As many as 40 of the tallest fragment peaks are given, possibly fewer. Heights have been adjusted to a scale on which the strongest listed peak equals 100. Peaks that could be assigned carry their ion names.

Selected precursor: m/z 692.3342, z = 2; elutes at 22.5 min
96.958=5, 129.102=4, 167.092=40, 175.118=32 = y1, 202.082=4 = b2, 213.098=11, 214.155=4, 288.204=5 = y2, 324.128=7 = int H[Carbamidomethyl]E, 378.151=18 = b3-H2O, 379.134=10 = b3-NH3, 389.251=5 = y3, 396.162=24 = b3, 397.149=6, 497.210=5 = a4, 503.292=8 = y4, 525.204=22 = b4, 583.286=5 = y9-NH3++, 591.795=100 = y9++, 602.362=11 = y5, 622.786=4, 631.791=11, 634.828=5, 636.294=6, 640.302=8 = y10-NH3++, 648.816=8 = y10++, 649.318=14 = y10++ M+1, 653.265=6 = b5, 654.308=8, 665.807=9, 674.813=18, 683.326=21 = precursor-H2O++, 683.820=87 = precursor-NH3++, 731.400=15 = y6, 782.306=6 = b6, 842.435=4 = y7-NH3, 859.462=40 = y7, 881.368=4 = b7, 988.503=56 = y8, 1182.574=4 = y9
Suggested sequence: SNH[Carbamidomethyl]EQEVNTLR [highly likely]
Modifications: carbamidomethylation on H3
Formula: C55H90N20O22
Error: -0.0 ppm
Backbone bonds with an ion: 10 of 10
Species: Homo sapiens
Neutral mass: 1382.654 Da

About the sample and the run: The analysed material came from Homo sapiens. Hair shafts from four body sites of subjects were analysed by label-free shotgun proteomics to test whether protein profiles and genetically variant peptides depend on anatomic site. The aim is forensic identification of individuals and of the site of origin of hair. Cleaved with trypsin. Peptides were fragmented with HCD and the spectra were recorded on Q Exactive.